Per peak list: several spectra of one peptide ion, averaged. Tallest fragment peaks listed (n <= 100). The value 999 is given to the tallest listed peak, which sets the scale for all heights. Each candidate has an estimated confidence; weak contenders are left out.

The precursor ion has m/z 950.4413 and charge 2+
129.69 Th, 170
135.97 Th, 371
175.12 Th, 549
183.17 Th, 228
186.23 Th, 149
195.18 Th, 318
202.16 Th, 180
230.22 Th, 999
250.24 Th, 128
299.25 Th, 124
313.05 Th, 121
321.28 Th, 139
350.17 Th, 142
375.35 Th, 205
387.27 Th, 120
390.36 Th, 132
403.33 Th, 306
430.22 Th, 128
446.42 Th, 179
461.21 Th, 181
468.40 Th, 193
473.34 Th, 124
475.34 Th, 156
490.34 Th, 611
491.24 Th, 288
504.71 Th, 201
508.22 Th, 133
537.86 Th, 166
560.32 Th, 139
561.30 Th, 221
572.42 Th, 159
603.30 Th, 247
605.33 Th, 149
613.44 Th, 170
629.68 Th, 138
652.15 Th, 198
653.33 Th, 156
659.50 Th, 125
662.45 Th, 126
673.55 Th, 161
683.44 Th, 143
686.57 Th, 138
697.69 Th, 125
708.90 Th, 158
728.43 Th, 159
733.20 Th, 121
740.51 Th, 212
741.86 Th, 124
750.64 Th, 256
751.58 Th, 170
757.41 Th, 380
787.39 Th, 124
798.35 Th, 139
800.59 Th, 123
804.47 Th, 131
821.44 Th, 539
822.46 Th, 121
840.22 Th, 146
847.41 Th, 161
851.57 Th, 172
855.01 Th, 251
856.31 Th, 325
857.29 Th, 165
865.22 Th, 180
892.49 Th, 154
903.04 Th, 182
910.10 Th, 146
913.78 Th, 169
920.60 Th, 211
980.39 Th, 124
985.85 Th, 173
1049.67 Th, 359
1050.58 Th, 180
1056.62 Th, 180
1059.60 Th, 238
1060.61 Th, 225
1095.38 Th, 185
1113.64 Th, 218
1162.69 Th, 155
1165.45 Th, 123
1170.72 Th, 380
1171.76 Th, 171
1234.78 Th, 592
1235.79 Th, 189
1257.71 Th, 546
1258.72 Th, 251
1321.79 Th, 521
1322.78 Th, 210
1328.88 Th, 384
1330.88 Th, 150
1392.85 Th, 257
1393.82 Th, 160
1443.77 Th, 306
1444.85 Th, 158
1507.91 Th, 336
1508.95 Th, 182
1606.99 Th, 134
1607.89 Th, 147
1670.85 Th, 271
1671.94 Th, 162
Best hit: TQYDASGQEVAM(ox)LSLDR
Assignment confidence: confident
Mods: oxidation on M12
Chemical formula: C78H126N22O31S
Calculated mass: 1898.8680 Da
Explained intensity: 41%
Bonds covered: 13 of 16
Residues whose order the peaks leave open: T1-Q2, G7-Q8, L15-D16
Fragment annotation:
immonium Y: 135.97
y1: 175.12
a2: 202.16
b2: 230.22
b3-H2O: 375.35
y3: 403.33
y4-NH3: 473.34
y4: 490.34
b4: 508.22
b5-H2O: 561.30
y5: 603.30
y6: 750.64
y7-NH3: 804.47
y7: 821.44
y7 M+1: 822.46
b8: 851.57
y8: 920.60
b9: 980.39
y9: 1049.67
y9 M+1: 1050.58
y11: 1234.78
y11 M+1: 1235.79
y12: 1321.79
y12 M+1: 1322.78
y13: 1392.85
y13 M+1: 1393.82
y14: 1507.91
y14 M+1: 1508.95
y15: 1670.85
y15 M+1: 1671.94

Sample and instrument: Taxonomy: Zea mays. The spectra were recorded with HCD fragmentation. Expect fragment mass errors of up to 0.5 m/z.